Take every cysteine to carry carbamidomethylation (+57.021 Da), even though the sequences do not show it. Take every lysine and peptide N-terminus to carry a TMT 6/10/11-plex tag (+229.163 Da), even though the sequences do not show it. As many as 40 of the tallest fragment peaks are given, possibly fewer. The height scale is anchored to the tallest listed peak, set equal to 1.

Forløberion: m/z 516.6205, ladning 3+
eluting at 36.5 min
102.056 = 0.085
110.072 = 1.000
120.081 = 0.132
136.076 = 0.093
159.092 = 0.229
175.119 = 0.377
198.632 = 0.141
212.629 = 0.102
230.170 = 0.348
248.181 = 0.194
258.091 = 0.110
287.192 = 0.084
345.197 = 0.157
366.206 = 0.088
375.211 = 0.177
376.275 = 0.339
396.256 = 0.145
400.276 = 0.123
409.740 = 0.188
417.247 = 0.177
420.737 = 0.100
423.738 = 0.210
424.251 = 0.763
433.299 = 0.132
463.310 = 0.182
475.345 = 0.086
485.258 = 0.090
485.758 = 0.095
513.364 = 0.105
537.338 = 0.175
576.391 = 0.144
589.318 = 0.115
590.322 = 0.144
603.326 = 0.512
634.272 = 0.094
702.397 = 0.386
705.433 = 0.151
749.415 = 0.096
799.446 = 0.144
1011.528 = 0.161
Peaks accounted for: 175.119 [y1]; 417.247 [y3]; 603.326 [y4]; 702.397 [y5]; 799.446 [y6]; 1011.528 [y8]; 287.192 [b1]; 424.251 [b2]; 212.629 [b2^2]; 537.338 [b3]; 749.415 [b5]; 375.211 [b5^2]; 423.738 [b6^2]; 366.206 [b5-H2O^2]; 396.256 [a2]; 102.056 [immonium E]; 110.072 [immonium H]; 159.092 [immonium W]; 230.170 [cleaved tag]
Match: GHLET[Dehydrated]PVWIER (0.70); or GHLE[Dehydrated]TPVWIER (0.20)
The site of the modification is ambiguous.

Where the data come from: The sample analysed here came from Rattus norvegicus. The proteins had been digested by trypsin. The mass spectrometer used was Q Exactive HF, with HCD as the fragmentation method.